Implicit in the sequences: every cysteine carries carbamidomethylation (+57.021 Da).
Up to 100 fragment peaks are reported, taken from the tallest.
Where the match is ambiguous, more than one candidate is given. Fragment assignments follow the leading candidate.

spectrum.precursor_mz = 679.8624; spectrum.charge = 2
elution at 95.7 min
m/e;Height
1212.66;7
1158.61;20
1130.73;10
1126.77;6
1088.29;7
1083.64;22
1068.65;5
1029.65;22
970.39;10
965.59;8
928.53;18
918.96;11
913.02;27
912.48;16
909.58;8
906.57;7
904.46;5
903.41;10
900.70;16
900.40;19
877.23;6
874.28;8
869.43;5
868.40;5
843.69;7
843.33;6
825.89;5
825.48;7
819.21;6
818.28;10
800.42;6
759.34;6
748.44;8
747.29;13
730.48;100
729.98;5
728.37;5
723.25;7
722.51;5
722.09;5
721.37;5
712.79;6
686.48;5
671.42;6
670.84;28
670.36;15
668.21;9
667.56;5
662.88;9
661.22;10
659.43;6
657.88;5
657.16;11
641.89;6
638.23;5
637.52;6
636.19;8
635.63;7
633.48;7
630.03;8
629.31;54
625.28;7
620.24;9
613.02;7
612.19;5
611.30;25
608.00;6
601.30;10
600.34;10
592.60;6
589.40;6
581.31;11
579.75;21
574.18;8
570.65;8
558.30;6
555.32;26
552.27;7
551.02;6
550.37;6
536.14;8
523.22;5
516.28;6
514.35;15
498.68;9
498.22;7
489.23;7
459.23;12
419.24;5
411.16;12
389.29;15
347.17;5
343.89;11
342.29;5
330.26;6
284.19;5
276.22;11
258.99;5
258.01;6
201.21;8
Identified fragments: y2 +EK at 276.22 | y3 +I at 389.29 | y5 +ML at 633.48 | y6 +P at 730.48 | y8 +GL at 900.70 | y9 +E at 1029.65 | y10 +E at 1158.61 | b2 +SL at 201.21 | b3 +E at 330.26 | b4 +E at 459.23 | b5 +G at 516.28 | b6 +L at 629.31 | b10 at 1083.64 | b11 +E at 1212.66 | y7-H2O at 825.48 | b5-H2O at 498.22 | b6-H2O at 611.30 | p-H2O²⁺ at 670.84 | b6-H2O 13C at 612.19
Potential peptides:
#1 SLEEGLPMLIEK (99%)
Modified residues: none
Molecular formula: C60H103N13O20S
Error: -4.5 ppm
Explained intensity: 36%
Organism: Prymnesium parvum
Precursor neutral mass: 1357.710 Da

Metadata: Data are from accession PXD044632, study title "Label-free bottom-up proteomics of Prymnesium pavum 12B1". The sample material stems from Prymnesium parvum. Digestion was done with trypsin. Setup: Orbitrap Fusion, CID. Fragments were measured at unit resolution, so match them within 0.5 m/z.